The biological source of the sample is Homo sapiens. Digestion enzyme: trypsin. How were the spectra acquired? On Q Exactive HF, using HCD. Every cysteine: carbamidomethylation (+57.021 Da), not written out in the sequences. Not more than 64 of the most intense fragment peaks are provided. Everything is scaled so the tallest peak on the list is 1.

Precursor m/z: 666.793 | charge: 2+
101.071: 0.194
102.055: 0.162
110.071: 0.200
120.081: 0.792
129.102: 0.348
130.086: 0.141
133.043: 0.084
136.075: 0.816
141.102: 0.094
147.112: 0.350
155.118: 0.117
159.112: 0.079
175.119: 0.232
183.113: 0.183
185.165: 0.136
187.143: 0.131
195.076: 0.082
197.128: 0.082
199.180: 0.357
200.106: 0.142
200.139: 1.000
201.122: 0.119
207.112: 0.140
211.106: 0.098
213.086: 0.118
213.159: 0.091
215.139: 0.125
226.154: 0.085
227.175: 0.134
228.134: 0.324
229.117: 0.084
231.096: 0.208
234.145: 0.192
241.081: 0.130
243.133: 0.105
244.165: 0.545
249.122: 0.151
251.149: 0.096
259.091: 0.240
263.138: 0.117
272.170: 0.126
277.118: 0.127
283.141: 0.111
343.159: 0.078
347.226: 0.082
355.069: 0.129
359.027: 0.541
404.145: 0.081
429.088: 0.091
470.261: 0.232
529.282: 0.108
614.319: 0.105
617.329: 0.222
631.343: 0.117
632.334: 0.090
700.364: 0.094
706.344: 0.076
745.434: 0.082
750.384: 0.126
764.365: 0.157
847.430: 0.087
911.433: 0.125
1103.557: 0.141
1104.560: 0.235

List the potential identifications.
EEYFM(ox)FPEPK (0.99)

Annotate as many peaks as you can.
y1 at 147.112; y2 at 244.165; y4 at 470.261; y5 at 617.329; y6 at 764.365; y7 at 911.433; b2 at 259.091; y1-H2O at 129.102; y1-NH3 at 130.086; y2-H2O at 226.154; y6-CH4SO at 700.364; y7-CH4SO at 847.430; b2-H2O at 241.081; b3-H2O at 404.145; a1 at 102.055; a2 at 231.096; immonium F at 120.081; immonium Y at 136.075